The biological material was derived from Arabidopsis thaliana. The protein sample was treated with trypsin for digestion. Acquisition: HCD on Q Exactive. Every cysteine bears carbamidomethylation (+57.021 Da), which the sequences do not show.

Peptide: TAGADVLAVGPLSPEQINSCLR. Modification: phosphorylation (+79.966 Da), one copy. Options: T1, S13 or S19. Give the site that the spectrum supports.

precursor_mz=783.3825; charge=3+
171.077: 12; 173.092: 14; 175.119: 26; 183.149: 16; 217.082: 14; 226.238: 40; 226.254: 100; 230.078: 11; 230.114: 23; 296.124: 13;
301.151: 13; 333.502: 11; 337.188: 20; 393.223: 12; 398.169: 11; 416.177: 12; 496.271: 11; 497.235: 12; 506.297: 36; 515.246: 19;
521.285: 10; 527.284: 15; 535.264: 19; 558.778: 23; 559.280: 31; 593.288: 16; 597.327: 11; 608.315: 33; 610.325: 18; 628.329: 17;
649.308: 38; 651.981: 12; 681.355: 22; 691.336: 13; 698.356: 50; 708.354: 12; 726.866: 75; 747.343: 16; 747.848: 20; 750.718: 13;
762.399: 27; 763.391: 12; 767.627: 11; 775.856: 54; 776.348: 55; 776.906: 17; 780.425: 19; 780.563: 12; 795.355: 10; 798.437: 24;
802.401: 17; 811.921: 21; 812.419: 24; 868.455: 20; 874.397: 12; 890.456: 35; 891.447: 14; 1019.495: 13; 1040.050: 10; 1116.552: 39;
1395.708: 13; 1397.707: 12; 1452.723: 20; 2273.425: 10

S13 is the site: TAGADVLAVGPLS(+79.97)PEQINSCLR. The site that agrees with y5 at 649.308, y7 at 890.456 and y9 at 1116.552 is S13 and not S19. The evidence from b3 at 230.114, y13^2+ at 775.856 and b9 at 798.437 fits S13 and not T1.

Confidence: secure, 99%
Fragment matches: b2 = 173.092; y1 = 175.119; b3 = 230.114; b4 = 301.151; b5-18 = 398.169; b5 = 416.177; b6-18 = 497.235; b6 = 515.246; y4 = 535.264; y9^2+ = 558.778; y9^2+ 13C = 559.280; y10-98^2+ = 593.288; b7-18 = 610.325; b7 = 628.329; y5 = 649.308; b8-18 = 681.355; y12-98^2+ = 698.356; y13-98^2+ = 726.866; y12^2+ = 747.343; y12^2+ 13C = 747.848; precursor-98^3+ = 750.718; y6 = 762.399; y13^2+ = 775.856; b9-18 = 780.425; b9 = 798.437; y15-98^2+ = 811.921; y15-98^2+ 13C = 812.419; y16-98^2+ = 868.455; y7 = 890.456; y8 = 1019.495; y9 = 1116.552; y12-98 = 1395.708; y13-98 = 1452.723